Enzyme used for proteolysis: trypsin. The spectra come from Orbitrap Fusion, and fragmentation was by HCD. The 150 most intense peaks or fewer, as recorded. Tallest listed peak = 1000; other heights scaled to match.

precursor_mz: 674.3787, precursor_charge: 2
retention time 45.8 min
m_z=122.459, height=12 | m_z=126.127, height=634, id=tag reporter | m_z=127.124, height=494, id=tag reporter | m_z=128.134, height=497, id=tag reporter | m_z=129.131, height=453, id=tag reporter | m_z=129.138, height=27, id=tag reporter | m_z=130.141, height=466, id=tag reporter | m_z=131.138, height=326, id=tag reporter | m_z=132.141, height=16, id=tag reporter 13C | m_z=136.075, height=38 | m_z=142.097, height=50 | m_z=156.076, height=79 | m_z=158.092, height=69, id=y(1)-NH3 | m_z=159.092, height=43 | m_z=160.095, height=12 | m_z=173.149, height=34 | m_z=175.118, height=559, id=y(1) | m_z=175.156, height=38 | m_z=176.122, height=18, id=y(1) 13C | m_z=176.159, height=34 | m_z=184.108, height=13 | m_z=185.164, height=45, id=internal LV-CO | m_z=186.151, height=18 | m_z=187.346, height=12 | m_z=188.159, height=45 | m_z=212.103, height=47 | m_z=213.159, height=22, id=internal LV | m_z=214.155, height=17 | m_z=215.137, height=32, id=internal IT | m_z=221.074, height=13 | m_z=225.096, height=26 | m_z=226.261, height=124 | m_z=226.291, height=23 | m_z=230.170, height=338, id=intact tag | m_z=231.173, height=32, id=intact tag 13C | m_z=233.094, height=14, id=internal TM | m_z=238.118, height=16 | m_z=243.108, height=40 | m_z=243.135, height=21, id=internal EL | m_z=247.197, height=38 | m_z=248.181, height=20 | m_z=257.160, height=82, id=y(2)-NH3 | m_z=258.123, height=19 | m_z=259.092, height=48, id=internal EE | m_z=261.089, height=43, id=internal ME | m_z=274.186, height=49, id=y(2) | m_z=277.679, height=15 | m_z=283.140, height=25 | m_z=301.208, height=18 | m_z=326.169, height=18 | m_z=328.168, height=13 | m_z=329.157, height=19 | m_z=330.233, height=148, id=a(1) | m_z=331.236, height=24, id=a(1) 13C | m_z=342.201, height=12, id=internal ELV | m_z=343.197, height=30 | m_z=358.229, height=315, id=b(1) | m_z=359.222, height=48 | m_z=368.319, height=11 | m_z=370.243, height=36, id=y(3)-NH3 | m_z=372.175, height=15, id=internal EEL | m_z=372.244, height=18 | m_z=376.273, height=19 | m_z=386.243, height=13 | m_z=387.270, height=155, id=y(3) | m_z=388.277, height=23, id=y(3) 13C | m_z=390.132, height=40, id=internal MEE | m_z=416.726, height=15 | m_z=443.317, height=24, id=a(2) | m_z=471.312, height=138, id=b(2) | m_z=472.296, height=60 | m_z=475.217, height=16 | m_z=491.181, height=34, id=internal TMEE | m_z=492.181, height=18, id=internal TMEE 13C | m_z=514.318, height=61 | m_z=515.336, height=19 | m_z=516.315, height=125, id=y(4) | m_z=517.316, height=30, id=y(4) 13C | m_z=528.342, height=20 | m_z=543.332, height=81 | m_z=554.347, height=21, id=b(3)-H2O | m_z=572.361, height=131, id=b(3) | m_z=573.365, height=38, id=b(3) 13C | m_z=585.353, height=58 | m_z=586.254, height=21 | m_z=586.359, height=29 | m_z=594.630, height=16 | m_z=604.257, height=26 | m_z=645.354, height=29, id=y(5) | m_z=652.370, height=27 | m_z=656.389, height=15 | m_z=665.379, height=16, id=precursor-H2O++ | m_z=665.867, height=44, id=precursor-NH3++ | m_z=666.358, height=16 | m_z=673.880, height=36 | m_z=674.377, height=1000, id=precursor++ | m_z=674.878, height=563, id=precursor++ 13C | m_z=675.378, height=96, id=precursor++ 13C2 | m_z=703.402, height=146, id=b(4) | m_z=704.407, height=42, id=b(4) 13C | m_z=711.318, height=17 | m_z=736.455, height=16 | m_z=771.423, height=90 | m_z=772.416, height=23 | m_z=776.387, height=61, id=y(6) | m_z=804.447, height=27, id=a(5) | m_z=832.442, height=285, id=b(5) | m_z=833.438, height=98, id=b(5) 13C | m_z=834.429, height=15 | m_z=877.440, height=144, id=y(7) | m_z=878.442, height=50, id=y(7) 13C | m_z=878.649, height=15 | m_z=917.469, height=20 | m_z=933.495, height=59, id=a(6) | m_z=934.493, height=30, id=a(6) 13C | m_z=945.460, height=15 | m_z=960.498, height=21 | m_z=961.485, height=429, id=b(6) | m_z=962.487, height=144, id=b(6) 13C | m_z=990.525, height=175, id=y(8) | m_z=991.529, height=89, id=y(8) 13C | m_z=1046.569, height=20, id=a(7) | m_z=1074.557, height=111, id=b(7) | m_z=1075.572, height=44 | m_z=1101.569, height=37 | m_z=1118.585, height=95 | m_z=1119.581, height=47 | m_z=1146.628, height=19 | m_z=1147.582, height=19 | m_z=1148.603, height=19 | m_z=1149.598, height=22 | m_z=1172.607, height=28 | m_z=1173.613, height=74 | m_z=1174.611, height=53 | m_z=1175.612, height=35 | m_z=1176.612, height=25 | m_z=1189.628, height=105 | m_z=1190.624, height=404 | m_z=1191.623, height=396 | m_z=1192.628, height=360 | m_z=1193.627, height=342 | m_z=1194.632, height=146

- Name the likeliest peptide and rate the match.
  [+229.1629]-QITMEELVR
Confidence in the match: high
Also possible: nothing close

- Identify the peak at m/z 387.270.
  The ion at m/z 387.270 is y(3), corresponding to the last 3 residues (LVR), charge 1+.

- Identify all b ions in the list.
  b1, b2, b3, b4, b5, b6 and b7.

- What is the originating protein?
  Plectin (PLEC, Q15149), residues 4028 to 4036.